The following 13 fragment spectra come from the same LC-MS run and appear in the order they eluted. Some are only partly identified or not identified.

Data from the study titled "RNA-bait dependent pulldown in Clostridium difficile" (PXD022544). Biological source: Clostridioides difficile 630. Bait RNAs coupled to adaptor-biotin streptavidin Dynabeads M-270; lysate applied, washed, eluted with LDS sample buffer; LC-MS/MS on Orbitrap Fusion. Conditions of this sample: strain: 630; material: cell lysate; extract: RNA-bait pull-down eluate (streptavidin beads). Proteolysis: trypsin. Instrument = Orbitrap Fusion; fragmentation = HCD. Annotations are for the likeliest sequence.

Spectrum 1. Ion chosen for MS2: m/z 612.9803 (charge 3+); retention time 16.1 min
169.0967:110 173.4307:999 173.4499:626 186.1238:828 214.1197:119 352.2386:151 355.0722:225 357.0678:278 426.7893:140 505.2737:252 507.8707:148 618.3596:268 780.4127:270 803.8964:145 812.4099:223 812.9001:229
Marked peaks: {"y5": 505.2737, "y6 +L": 618.3596, "y15(2+)": 812.4099, "b2 +NV": 214.1197, "y15-CH4SO(2+)": 780.4127, "y15-NH3(2+)": 803.8964, "a2": 186.1238}
Call: NVNGQSKSM[Oxidation]EKLSSGVR (60%)
Precursor neutral mass: 1835.919 Da

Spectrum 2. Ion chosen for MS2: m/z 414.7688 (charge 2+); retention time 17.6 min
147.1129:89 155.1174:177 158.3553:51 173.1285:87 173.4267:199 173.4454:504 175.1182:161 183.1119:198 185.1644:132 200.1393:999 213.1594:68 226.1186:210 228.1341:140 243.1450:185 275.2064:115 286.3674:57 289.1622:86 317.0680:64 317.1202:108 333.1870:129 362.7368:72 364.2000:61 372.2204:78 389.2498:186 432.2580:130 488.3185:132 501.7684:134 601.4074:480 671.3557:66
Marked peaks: {"y1 +K": 147.1129, "y2 +K": 275.2064, "y3 +N": 389.2498, "y4 +V": 488.3185, "y5 +L": 601.4074, "b2 +NI": 228.1341, "y3-NH3": 372.2204, "a2": 200.1393, "int(LV-CO)": 185.1644, "int(LV)": 213.1594, "int(NK)": 243.1450}
Call: NILVNKK (90%)
Modified residues: none | Precursor neutral mass: 827.523 Da

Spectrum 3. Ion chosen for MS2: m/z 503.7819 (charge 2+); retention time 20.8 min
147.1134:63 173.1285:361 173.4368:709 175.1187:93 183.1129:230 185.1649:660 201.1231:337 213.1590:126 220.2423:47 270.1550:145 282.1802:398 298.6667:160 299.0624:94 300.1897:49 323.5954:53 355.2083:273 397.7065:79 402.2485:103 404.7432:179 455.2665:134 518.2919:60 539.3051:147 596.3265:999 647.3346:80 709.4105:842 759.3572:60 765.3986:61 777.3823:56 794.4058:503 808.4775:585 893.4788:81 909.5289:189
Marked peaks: {"y1 +K": 147.1134, "y4 +ENK": 518.2919, "y5 +E": 647.3346, "y6 +F": 794.4058, "y6(2+)": 397.7065, "y7 +V": 893.4788, "b2 +LV": 213.1590, "y6-NH3": 777.3823, "a2": 185.1649}
Call: LVFEENKK (90%)
Modified residues: none | Precursor neutral mass: 1005.549 Da

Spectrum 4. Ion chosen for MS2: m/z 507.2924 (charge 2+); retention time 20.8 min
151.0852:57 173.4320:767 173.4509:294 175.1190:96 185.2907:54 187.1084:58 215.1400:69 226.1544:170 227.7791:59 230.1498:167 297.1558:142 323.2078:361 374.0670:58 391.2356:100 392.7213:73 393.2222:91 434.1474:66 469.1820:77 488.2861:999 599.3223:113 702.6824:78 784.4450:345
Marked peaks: {"y3 +PKF": 391.2356, "y4 +P": 488.2861, "y7(2+) +PAQ": 392.7213, "b2 +KT": 230.1498, "y5-NH3": 599.3223, "int(PK)": 226.1544, "int(PAQ)": 297.1558, "int(PPK)": 323.2078}
Call: KTPAQPPKF (70%)
Precursor neutral mass: 1012.570 Da

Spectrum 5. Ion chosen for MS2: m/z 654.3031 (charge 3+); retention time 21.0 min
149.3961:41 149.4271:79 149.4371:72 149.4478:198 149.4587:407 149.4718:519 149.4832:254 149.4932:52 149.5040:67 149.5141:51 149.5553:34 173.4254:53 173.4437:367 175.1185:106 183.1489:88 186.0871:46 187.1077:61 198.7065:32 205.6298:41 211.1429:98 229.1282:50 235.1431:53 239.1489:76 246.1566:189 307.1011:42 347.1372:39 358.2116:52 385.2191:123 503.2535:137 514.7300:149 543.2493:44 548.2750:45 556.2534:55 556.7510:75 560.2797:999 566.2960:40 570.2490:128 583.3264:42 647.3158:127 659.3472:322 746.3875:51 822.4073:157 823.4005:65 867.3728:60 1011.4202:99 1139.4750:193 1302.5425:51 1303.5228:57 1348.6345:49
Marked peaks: -
Call: unknown
Precursor neutral mass: 1959.887 Da

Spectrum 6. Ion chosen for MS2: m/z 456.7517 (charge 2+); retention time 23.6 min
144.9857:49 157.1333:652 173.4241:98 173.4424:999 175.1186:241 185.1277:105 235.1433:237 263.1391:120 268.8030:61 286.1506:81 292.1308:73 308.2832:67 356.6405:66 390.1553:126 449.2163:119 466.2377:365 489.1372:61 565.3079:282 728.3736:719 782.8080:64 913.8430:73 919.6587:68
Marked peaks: {"y1 +R": 175.1186, "y3 +YQ": 466.2377, "y4 +V": 565.3079, "y5 +Y": 728.3736, "b2 +AI": 185.1277, "y2-NH3": 286.1506, "y3-NH3": 449.2163, "a2": 157.1333, "int(YV-CO)": 235.1433, "int(YV)": 263.1391, "int(YQ)": 292.1308}
Call: AIYVYQR (90%)
Modified residues: none | Precursor neutral mass: 911.489 Da

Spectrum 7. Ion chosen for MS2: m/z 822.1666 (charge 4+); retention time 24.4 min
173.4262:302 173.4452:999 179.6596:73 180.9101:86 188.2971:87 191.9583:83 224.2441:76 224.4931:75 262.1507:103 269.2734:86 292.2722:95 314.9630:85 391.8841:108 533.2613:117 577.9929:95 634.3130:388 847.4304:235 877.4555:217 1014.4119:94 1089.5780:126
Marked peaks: -
Call: no confident match
Precursor neutral mass: 3284.637 Da

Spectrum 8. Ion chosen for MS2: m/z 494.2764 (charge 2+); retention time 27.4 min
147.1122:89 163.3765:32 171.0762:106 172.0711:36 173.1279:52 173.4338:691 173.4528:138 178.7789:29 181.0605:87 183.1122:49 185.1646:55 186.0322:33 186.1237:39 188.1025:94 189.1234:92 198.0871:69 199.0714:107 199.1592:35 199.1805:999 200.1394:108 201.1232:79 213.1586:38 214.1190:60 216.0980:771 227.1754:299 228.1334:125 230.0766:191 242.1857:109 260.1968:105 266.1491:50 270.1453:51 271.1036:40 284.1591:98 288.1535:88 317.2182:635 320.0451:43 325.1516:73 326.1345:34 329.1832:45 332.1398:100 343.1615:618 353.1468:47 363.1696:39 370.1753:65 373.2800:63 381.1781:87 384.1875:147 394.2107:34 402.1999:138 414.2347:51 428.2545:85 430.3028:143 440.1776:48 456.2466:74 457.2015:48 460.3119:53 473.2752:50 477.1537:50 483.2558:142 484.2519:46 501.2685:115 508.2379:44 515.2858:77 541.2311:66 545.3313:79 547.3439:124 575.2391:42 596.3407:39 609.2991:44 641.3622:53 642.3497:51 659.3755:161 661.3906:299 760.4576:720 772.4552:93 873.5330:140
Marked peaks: {"y2 +GL": 189.1234, "y3 +K": 317.2182, "y4 +I": 430.3028, "y5 +D": 545.3313, "y6 +N": 659.3755, "y7 +L": 772.4552, "b2 +TN": 216.0980, "b3 +L": 329.1832, "y6-H2O": 641.3622, "y6-NH3": 642.3497, "b2-H2O": 198.0871, "b2-NH3": 199.0714, "b5-NH3": 541.2311, "a2": 188.1025, "int(LND)": 343.1615, "int(DIKG)": 414.2347, "int(LNDI)": 456.2466, "int(NLND)": 457.2015}
Call: TNLNDIKGL (95%)
Modified residues: none | Precursor neutral mass: 986.538 Da

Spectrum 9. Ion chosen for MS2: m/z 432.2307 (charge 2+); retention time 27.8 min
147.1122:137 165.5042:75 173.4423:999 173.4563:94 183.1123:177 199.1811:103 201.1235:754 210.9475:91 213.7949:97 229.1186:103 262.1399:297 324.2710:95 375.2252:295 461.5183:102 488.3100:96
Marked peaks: {"y1 +K": 147.1122, "y2 +D": 262.1399, "y3 +L": 375.2252, "y4 +I": 488.3100, "b2 +DL": 229.1186, "a2": 201.1235}
Call: DLM[Oxidation]ILDK (95%)
Modified residues: oxidation on M3 | Precursor neutral mass: 862.447 Da

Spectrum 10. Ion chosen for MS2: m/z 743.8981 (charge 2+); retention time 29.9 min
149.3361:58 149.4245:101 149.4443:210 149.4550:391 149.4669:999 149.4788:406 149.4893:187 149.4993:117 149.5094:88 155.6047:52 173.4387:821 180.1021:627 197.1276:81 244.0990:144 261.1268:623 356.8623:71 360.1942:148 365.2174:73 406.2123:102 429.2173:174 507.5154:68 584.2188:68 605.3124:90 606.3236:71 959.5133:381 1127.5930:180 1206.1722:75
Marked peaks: -
Call: no reliable match
Precursor neutral mass: 1485.782 Da

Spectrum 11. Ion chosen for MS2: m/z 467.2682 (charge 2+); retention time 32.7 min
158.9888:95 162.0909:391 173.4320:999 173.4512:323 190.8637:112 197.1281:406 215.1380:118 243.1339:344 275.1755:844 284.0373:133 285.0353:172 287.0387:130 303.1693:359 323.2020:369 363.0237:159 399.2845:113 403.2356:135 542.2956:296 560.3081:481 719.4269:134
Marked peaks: -
Call: unassigned
Precursor neutral mass: 932.522 Da

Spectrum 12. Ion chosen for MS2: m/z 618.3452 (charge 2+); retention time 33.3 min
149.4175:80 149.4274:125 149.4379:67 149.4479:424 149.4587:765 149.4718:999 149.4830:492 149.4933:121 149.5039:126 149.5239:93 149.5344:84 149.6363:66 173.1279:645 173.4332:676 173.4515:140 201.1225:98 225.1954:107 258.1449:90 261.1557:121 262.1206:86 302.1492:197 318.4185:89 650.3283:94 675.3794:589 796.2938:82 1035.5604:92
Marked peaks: {"y2 +NK": 261.1557, "y6": 675.3794, "y10": 1035.5604, "b2 +SI": 201.1225, "b3 +G": 258.1449, "a2": 173.1279, "int(GFG)": 262.1206, "int(PGF)": 302.1492}
Call: SIGFGVPGFINK (55%)
Precursor neutral mass: 1234.676 Da

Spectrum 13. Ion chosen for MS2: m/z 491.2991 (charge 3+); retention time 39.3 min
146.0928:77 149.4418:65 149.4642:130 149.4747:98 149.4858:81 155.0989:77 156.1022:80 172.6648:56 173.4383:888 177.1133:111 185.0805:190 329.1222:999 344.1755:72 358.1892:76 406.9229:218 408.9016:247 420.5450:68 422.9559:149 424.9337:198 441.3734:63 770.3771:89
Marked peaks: -
Call: unknown
Precursor neutral mass: 1470.875 Da